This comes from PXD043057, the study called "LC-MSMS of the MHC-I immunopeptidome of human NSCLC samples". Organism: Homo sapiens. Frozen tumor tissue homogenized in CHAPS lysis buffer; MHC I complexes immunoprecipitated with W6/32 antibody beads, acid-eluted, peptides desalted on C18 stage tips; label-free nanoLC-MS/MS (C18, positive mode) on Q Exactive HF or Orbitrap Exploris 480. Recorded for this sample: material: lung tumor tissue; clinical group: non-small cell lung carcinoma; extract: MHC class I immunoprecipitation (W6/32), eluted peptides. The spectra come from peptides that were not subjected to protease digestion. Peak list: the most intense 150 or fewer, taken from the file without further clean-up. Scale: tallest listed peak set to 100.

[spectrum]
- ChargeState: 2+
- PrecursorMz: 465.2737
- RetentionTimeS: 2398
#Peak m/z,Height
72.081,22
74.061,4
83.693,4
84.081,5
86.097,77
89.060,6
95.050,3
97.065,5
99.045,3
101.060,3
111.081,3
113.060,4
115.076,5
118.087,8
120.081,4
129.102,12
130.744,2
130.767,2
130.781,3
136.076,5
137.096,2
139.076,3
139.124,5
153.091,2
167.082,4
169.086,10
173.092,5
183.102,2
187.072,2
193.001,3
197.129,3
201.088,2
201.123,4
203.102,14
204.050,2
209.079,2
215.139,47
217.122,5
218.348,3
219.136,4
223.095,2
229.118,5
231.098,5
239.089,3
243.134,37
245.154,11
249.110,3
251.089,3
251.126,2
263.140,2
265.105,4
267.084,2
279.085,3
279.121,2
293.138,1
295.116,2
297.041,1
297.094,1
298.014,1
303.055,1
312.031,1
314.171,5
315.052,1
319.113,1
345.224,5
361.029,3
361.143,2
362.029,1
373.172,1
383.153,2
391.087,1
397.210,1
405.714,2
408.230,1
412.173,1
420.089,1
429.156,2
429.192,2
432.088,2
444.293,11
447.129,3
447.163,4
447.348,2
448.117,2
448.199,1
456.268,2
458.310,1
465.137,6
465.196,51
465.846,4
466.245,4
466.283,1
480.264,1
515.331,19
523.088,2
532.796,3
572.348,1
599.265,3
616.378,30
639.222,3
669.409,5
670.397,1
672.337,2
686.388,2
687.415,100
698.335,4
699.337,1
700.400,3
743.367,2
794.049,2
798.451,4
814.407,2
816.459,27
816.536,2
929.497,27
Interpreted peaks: y1 +V = 118.087; y3 +RA = 345.224; y4 +V = 444.293; y5 +A = 515.331; y6 +T = 616.378; y7 +A = 687.415; y8 +E = 816.459; b2 +IE = 243.134; b3 +A = 314.171; y7-H2O = 669.409; y8-H2O = 798.451; b4-H2O = 397.210; a2 = 215.139; parent-H2O++ = 456.268; internal-AT = 173.092; internal-EA = 201.088; internal-EATA = 373.172; imm. V = 72.081; imm. T = 74.061; imm. L/I = 86.097
Peptide call: IEATAVRAV
Confidence: 99%
PTMs: none
Molecular formula: C40H72N12O13
Monoisotopic mass: 928.5342 Da
Precursor mass error: -1.4 ppm
Share of listed intensity explained: 53%
From protein: GDH/6PGL endoplasmic bifunctional protein (H6PD, O95479)
Species: Homo sapiens
Residues whose order the peaks leave open: R7-A8